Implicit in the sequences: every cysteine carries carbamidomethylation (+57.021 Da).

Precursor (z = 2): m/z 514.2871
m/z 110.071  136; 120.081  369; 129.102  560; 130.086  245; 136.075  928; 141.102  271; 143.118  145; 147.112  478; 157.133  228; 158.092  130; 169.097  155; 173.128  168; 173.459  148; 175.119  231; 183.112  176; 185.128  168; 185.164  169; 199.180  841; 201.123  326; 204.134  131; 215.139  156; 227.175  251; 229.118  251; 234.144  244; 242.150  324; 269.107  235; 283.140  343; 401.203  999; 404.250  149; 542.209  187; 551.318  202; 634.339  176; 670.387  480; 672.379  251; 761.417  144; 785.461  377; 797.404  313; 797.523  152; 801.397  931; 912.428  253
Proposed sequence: IIPEEDAIK
Match confidence: fairly confident
Molecular formula: C46H78N10O16
Theoretical neutral mass: 1026.5597 Da
Matched intensity: 36%
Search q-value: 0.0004
Observed mass: 1026.560 Da
Residues whose order the peaks leave open: P3-I8
Fragment ions:
* 401.203 = y7++
* 801.397 = y7+
* 199.180 = a2+
* 129.102 = y1-H2O+
* 147.112 = y1+
* 227.175 = b2+
* 130.086 = y1-NH3+
* 542.209 = internal PEEDA

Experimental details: Enzymatic digestion was performed using trypsin. The fragmentation method was HCD, and the measurements were made on Orbitrap Fusion.